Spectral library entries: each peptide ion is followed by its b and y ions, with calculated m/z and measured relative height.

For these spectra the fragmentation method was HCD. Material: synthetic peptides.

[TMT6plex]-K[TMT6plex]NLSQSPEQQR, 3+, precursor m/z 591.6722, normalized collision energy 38
175.12 : 100 <y1> / 294.22 : 17 <b1++> / 351.24 : 41 <b2++> / 407.78 : 43 <b3++> /
431.24 : 38 <y3> / 451.30 : 56 <b4++> / 515.33 : 68 <b5++> / 558.84 : 93 <b6++> /
560.28 : 27 <y4> / 587.43 : 10 <b1> / 657.33 : 57 <y5> / 671.89 : 43 <b8++> /
735.92 : 27 <b9++> / 744.36 : 33 <y6> / 872.42 : 27 <y7> / 959.45 : 38 <y8> /
1029.65 : 12 <b5>

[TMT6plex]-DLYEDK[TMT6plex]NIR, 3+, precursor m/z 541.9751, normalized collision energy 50
175.12 : 76 <y1> / 288.20 : 8 <y2> / 345.20 : 100 <b1> / 380.26 : 8 <y4++> /
402.25 : 6 <y3> / 437.77 : 2 <y5++> / 458.28 : 50 <b2> / 583.82 : 1 <y7++> /
611.84 : 2 <b6++> / 621.34 : 23 <b3> / 668.86 : 1 <b7++> / 750.39 : 13 <b4> /
759.50 : 2 <y4> / 865.41 : 23 <b5> / 874.53 : 1 <y5> / 1003.57 : 1 <y6> /
1166.64 : 1 <y7>

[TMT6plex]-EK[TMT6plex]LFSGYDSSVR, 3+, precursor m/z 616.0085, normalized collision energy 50
175.12 : 100 <y1> / 274.19 : 11 <y2> / 358.74 : 15 <b2++> / 359.21 : 40 <b1> /
361.22 : 8 <y3> / 415.28 : 14 <b3++> / 448.25 : 73 <y4> / 488.82 : 12 <b4++> /
532.33 : 16 <b5++> / 560.84 : 13 <b6++> / 563.28 : 5 <y5> / 699.89 : 8 <b8++> /
716.47 : 6 <b2> / 783.36 : 4 <y7> / 829.55 : 2 <b3> / 870.40 : 6 <y8> /
1017.46 : 4 <y9> / 1130.55 : 4 <y10>

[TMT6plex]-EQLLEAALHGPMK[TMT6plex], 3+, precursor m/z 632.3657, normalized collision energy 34
302.69 : 1 <y3++> / 331.20 : 1 <y4++> / 359.21 : 3 <b1> / 376.28 : 16 <y1> /
399.73 : 62 <y5++> / 456.27 : 7 <y6++> / 487.27 : 3 <b2> / 491.79 : 3 <y7++> /
507.32 : 3 <y2> / 527.31 : 8 <y8++> / 600.36 : 11 <b3> / 604.37 : 59 <y3> /
617.85 : 29 <b9++> / 646.36 : 30 <b10++> / 648.37 : 2 <y10++> / 661.39 : 100 <y4> /
713.44 : 9 <b4> / 798.45 : 20 <y5> / 842.48 : 15 <b5> / 911.53 : 2 <y6> /
913.52 : 14 <b6> / 984.56 : 37 <b7> / 1097.64 : 31 <b8>

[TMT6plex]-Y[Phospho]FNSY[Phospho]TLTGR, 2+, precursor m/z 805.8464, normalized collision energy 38
175.12 : 95 <y1> / 232.14 : 87 <y2> / 333.19 : 67 <y3> / 446.27 : 36 <y4> /
473.20 : 100 <b1> / 547.32 : 30 <y5> / 620.27 : 27 <b2> / 734.31 : 59 <b3> /
790.35 : 13 <y6> / 821.34 : 27 <b4> / 877.38 : 28 <y7> / 991.42 : 19 <y8> /
1064.37 : 9 <b5> / 1138.49 : 32 <y9> / 1165.42 : 9 <b6> / 1436.57 : 14 <b9>

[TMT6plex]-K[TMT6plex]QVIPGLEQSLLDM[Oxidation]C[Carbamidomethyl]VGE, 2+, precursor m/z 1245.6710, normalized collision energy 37
205.08 : 1 <y2> / 464.18 : 4 <y4> / 587.43 : 21 <b1> / 715.49 : 34 <b2> /
726.45 : 27 <b9++> / 769.97 : 36 <b10++> / 814.56 : 77 <b3> / 826.51 : 12 <b11++> /
883.05 : 6 <b12++> / 927.64 : 100 <b4> / 940.57 : 19 <b13++> / 1081.71 : 6 <b6> /
1194.80 : 7 <b7> / 1323.84 : 9 <b8> / 1451.90 : 6 <b9> / 1538.93 : 2 <b10> /
1652.01 : 2 <b11>

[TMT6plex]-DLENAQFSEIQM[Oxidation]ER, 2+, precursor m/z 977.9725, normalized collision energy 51
175.12 : 38 <y1> / 304.16 : 10 <y2> / 345.20 : 100 <b1> / 458.28 : 28 <b2> /
587.32 : 37 <b3> / 701.37 : 38 <b4> / 772.40 : 16 <b5> / 900.46 : 8 <b6> /
1047.53 : 1 <b7>

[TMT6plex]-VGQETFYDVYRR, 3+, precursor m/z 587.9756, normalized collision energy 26
175.12 : 36 <y1> / 247.65 : 2 <y3++> / 297.18 : 100 <y4++> / 329.24 : 9 <b1> /
354.69 : 7 <y5++> / 436.22 : 9 <y6++> / 494.28 : 6 <y3> / 509.76 : 6 <y7++> /
514.32 : 12 <b3> / 560.28 : 43 <y8++> / 593.35 : 7 <y4> / 643.36 : 35 <b4> /
708.38 : 10 <y5> / 717.34 : 14 <y11++> / 744.41 : 26 <b5> / 794.40 : 51 <b11++> /
871.44 : 7 <y6> / 891.48 : 21 <b6> / 1018.51 : 5 <y7> / 1169.57 : 36 <b8>